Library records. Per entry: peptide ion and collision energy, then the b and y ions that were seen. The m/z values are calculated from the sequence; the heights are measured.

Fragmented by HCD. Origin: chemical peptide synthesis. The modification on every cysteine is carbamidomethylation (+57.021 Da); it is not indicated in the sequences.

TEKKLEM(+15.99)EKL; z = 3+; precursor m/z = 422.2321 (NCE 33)
	906.496 (48) y7
	778.401 (56) y6
	729.414 (42) b6
	665.317 (58) y5
	600.372 (20) b5
	567.297 (33) b9^2+
	536.275 (48) y4
	517.799 (92) y8^2+
	487.287 (14) b4
	453.752 (24) y7^2+
	389.239 (21) y3
	365.211 (5) b6^2+
	359.193 (15) b3
	300.689 (12) b5^2+
	260.197 (59) y2
	231.098 (82) b2
	132.102 (100) y1

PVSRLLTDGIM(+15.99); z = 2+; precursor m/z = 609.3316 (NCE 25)
	1120.603 (4) y10
	1052.610 (88) b10
	1021.535 (19) y9
	939.526 (35) b9
	934.503 (1) y8
	882.504 (23) b8
	778.401 (1) y7
	767.477 (13) b7
	666.430 (28) b6
	665.317 (3) y6
	553.346 (5) b5
	552.233 (15) y5
	526.809 (8) b10^2+
	470.267 (18) b9^2+
	451.186 (8) y4
	441.756 (2) b8^2+
	440.262 (3) b4
	336.159 (10) y3
	279.137 (9) y2
	197.128 (7) b2
	166.053 (100) y1

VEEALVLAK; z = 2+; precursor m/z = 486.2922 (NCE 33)
	872.509 (52) y8
	743.466 (100) y7
	614.424 (30) y6
	543.386 (15) y5
	542.282 (9) b5
	430.302 (25) y4
	429.198 (4) b4
	358.161 (7) b3
	331.234 (44) y3
	307.715 (1) y6^2+
	229.118 (73) b2
	218.150 (19) y2
	147.113 (12) y1

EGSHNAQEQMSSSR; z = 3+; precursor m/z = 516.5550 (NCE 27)
	981.402 (14) b9
	853.344 (12) b8
	824.357 (18) y7
	724.301 (16) b7
	695.314 (37) y6
	596.242 (5) b6
	567.255 (83) y5
	491.205 (13) b9^2+
	436.215 (100) y4
	427.175 (13) b8^2+
	349.183 (17) y3
	348.161 (3) y6^2+
	284.131 (4) y5^2+
	262.151 (4) y2
	175.119 (3) y1

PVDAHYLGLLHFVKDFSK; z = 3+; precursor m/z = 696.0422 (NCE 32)
	1566.868 (12) y13
	1403.805 (25) y12
	1290.720 (23) y11
	1216.647 (9) b11
	1120.615 (24) y9
	1079.588 (72) b10
	1007.531 (67) y8
	995.033 (34) y17^2+
	970.507 (18) b17^2+
	966.504 (68) b9
	945.499 (100) y16^2+
	926.991 (13) b16^2+
	887.986 (33) y15^2+
	870.472 (100) y7
	853.457 (63) b15^2+
	852.467 (78) y14^2+
	796.399 (32) b7
	795.943 (8) b14^2+
	783.938 (56) y13^2+
	731.896 (13) b13^2+
	723.404 (70) y6
	702.406 (32) y12^2+
	683.315 (44) b6
	682.362 (32) b12^2+
	645.864 (20) y11^2+
	624.335 (55) y5
	608.827 (51) b11^2+
	560.811 (23) y9^2+
	540.298 (15) b10^2+
	520.251 (44) b5
	504.269 (74) y8^2+
	496.240 (42) y4
	483.756 (14) b9^2+
	435.740 (6) y7^2+
	427.214 (25) b8^2+
	383.193 (38) b4
	381.213 (63) y3
	342.161 (7) b6^2+
	312.155 (74) b3
	234.145 (48) y2
	197.128 (63) b2
	147.113 (68) y1

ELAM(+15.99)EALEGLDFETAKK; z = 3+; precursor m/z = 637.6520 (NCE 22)
	1008.536 (3) y9
	891.453 (1) y16^2+
	838.430 (6) y7
	834.911 (100) y15^2+
	799.393 (53) y14^2+
	725.875 (85) y13^2+
	723.404 (3) y6
	661.354 (51) y12^2+
	625.835 (26) y11^2+
	576.335 (1) y5
	569.293 (15) y10^2+
	504.772 (10) y9^2+
	461.206 (1) b4
	447.293 (1) y4
	419.719 (3) y7^2+
	362.205 (4) y6^2+
	314.171 (3) b3
	243.134 (19) b2
	147.113 (4) y1

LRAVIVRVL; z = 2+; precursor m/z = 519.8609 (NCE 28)
	769.529 (39) y7
	698.492 (8) y6
	599.424 (12) y5
	553.382 (7) b5
	486.340 (6) y4
	463.319 (100) y8^2+
	454.314 (12) b8^2+
	404.779 (40) b7^2+
	270.192 (11) b2
	231.170 (15) y2
	132.102 (10) y1

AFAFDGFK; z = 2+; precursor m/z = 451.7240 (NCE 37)
	831.404 (5) y7
	684.335 (68) y6
	613.298 (37) y5
	466.230 (44) y4
	351.203 (100) y3
	294.181 (34) y2
	290.150 (4) b3
	219.113 (78) b2
	147.113 (53) y1

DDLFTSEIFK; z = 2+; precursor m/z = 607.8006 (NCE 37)
	984.540 (9) y8
	871.456 (78) y7
	724.388 (100) y6
	623.340 (39) y5
	592.261 (2) b5
	550.287 (15) y9^2+
	536.308 (13) y4
	491.214 (2) b4
	407.265 (36) y3
	344.145 (34) b3
	294.181 (97) y2
	231.061 (100) b2
	147.113 (28) y1

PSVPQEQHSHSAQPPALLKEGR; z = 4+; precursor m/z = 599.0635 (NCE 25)
	980.589 (8) y9
	883.536 (4) y8
	839.900 (4) b16^2+
	766.065 (8) y21^3+
	737.054 (23) y20^3+
	707.329 (4) b13^2+
	704.031 (100) y19^3+
	490.798 (19) y9^2+
	284.160 (12) b3
	185.092 (12) b2

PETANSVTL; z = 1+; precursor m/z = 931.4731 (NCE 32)
	800.378 (17) b8
	699.331 (13) b7
	600.262 (64) b6
	513.230 (66) b5
	399.187 (51) b4
	328.150 (100) b3
	233.150 (15) y2
	227.103 (74) b2

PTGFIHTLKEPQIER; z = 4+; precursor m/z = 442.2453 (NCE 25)
	899.495 (4) y7
	784.433 (3) y13^2+
	771.400 (8) y6
	755.922 (3) y12^2+
	682.388 (6) y11^2+
	675.364 (1) b12^2+
	653.341 (1) b6
	642.357 (27) y5
	625.846 (18) y10^2+
	562.809 (7) b10^2+
	557.317 (100) y9^2+
	556.974 (85) y14^3+
	545.304 (11) y4
	523.291 (40) y13^3+
	516.282 (11) b5
	506.793 (8) y8^2+
	504.284 (5) y12^3+
	498.287 (3) b9^2+
	455.261 (4) y11^3+
	450.579 (3) b12^3+
	450.251 (11) y7^2+
	417.567 (13) y10^3+
	417.246 (19) y3
	407.892 (2) b11^3+
	403.198 (10) b4
	377.698 (3) b7^2+
	375.541 (2) b10^3+
	327.174 (14) b6^2+
	321.682 (36) y5^2+
	304.162 (8) y2
	256.129 (1) b3
	199.108 (7) b2
	175.119 (6) y1

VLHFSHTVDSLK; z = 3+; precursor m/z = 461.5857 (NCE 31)
	1033.531 (32) y9
	886.463 (38) y8
	822.426 (5) b7
	799.431 (10) y7
	721.378 (5) b6
	662.372 (38) y6
	642.341 (16) y11^2+
	585.799 (100) y10^2+
	562.280 (8) b10^2+
	561.324 (35) y5
	518.764 (14) b9^2+
	517.269 (34) y9^2+
	462.256 (44) y4
	461.251 (40) b8^2+
	443.735 (15) y8^2+
	411.716 (18) b7^2+
	400.219 (13) y7^2+
	361.193 (15) b6^2+
	350.219 (25) b3
	347.229 (35) y3
	260.197 (13) y2
	213.160 (18) b2
	147.113 (80) y1

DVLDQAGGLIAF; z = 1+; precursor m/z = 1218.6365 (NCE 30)
	869.436 (63) b9
	756.352 (100) b8
	642.309 (51) b6
	571.272 (17) b5
	443.214 (20) b4
	328.187 (32) b3
	215.103 (30) b2